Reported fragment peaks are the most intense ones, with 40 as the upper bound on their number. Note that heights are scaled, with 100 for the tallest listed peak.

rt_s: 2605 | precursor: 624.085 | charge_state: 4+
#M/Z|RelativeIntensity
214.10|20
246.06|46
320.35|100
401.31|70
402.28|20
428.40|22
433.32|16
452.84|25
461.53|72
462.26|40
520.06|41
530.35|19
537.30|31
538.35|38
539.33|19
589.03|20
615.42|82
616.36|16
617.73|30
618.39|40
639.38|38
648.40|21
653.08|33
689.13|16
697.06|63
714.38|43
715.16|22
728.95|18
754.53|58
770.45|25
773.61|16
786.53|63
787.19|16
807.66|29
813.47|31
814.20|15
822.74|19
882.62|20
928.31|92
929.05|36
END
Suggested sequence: [Gln->pyro-Glu]-QVVNLTNKWPDRHPADTHLLR
How sure: 99%
Monoisotopic mass: 2492.3037 Da | Backbone bonds with an ion: 10 of 20 | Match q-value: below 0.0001 | Neutral mass: 2492.311 Da
Assigned peaks: 401.31 is y3, 538.35 is y4, 639.38 is y5, 320.35 is y5²⁺, 754.53 is y6, 530.35 is y9²⁺, 714.38 is y12²⁺, 807.66 is y13²⁺, 728.95 is y18³⁺, 537.30 is b5, 786.53 is b13²⁺, 653.08 is y16³⁺ or b17³⁺, 928.31 is b16²⁺ or y15²⁺, 402.28 is y3 M+1

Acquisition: Organism: Cutibacterium granulosum DSM 20700. The proteins had been digested by trypsin. Run on Orbitrap Fusion Lumos, fragmented with CID. Fragment tolerance: 0.5 m/z.